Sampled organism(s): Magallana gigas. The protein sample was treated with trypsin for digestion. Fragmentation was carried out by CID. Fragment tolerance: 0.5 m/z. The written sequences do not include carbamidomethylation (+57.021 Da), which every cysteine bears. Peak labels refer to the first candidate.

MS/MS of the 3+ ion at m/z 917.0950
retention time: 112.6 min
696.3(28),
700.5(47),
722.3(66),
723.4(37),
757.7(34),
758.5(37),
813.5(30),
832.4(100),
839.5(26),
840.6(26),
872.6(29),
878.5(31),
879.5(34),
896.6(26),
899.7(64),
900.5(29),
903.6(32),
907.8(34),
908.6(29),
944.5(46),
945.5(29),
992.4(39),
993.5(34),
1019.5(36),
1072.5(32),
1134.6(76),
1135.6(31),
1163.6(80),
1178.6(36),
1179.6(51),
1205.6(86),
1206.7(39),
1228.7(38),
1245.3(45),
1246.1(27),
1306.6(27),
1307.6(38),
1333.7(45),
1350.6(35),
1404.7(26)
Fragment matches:
y6	813.5
y7 +M	944.5
y8 +Q	1072.5
y10 +DY	1350.6
y21^2	1245.3
b13^2	700.5
b14^2 +D	757.7
b15^2 +Y	839.5
b16^2 +Q	903.6
b21^2	1228.7
y7 isotope	945.5
Ranked matches:
  FLACNTHLGATNVDYQMEQYVFK, probable, 90%
Mods: only the fixed ones | Formula: C123H181N31O37S2 | Calculated mass: 2748.2676 Da | Bond coverage: 7 of 22 | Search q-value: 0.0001 | Residues whose order the peaks leave open: F1-L2, A3-V13, E18-V21, F22-K23